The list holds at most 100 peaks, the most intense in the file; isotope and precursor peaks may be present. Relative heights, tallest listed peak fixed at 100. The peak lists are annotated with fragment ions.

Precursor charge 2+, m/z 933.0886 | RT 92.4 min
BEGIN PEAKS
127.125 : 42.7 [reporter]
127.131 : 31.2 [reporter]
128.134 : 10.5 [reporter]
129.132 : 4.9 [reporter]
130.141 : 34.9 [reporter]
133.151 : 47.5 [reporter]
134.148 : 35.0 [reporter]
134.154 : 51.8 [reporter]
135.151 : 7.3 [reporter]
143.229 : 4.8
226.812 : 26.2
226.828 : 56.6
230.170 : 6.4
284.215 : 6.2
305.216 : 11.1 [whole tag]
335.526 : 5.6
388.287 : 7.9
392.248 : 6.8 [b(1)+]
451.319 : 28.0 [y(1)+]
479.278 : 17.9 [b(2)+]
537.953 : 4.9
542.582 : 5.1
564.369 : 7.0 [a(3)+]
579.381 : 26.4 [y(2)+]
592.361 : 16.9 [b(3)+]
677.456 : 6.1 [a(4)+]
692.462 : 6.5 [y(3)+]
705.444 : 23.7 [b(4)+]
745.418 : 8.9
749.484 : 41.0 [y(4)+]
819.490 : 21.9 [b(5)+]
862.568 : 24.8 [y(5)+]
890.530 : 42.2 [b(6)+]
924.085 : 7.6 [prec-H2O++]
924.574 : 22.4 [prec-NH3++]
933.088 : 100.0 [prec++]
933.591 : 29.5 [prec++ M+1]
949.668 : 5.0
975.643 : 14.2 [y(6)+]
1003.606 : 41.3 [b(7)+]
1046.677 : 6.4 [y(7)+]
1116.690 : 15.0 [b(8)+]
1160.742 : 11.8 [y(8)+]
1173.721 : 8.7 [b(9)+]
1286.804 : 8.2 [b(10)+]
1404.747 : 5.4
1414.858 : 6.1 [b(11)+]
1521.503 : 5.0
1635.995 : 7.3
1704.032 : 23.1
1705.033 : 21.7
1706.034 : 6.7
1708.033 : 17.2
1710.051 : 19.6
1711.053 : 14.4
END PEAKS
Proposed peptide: (+304.21)-SSLLNALLGLQK(+304.21)
Confidence in the match: 99%
PTMs: a TMTpro tag on the N-terminus and a TMTpro tag on K12; Molecular formula: C72[13C]14H151N17[15N]4O23; Theoretical neutral mass: 1864.1643 Da; Error: -0.9 ppm; Backbone bonds with an ion: 11 of 11; Observed mass: 1864.163 Da; Residues whose order the peaks leave open: none

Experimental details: The protease here was trypsin. Data were collected on Orbitrap Fusion Lumos.